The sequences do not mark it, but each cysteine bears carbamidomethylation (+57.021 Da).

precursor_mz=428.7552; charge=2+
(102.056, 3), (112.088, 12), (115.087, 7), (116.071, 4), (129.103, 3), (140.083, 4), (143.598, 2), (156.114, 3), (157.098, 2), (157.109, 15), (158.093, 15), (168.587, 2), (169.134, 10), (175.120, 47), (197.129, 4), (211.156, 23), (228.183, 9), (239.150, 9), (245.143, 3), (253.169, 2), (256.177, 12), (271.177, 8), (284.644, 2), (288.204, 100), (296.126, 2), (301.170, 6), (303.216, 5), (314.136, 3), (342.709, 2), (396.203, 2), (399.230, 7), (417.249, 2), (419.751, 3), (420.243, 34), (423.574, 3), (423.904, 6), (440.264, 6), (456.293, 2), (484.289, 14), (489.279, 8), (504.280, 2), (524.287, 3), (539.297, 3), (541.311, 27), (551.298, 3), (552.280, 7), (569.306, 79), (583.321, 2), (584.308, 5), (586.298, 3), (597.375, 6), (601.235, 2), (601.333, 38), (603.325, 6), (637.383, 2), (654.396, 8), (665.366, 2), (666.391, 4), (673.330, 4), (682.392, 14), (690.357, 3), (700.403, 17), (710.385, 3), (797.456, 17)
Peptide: RVPSELR - 99%
Calculated monoisotopic mass: 855.4926 Da | Precursor error: +3.7 ppm | Share of listed intensity explained: 76% | Cleavages seen: 6 of 6 | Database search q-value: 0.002 | Source protein: Sperm equatorial segment protein 1 (Spesp1, Q9D5A0)
Identified fragments: 175.120 (y1+) | 288.204 (y2+) | 417.249 (y3+) | 504.280 (y4+) | 601.333 (y5+) | 301.170 (y5++) | 700.403 (y6+) | 256.177 (b2+) | 440.264 (b4+) | 569.306 (b5+) | 682.392 (b6+) | 157.109 (y1-H2O+) | 158.093 (y1-NH3+) | 271.177 (y2-NH3+) | 583.321 (y5-H2O+) | 584.308 (y5-NH3+) | 239.150 (b2-NH3+) | 551.298 (b5-H2O+) | 552.280 (b5-NH3+) | 665.366 (b6-NH3+) | 228.183 (a2+) | 541.311 (a5+) | 654.396 (a6+) | 419.751 (precursor-H2O++) | 420.243 (precursor-NH3++) | 169.134 (int. VP-CO) | 197.129 (int. VP) | 296.126 (int. PSE-H2O) | 314.136 (int. PSE) | 102.056 (immonium E) | 112.088 (immonium R-NH3)

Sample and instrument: Organism(s): Mus musculus. Acid-extracted sperm protein, SDS-PAGE; P1/P2 band excised, reduced, alkylated, digested with trypsin, chymotrypsin or Lys-C; nanoLC C18 on Q Exactive, data-dependent top-15, Orbitrap MS/MS. The digesting enzyme was trypsin. Run on Q Exactive.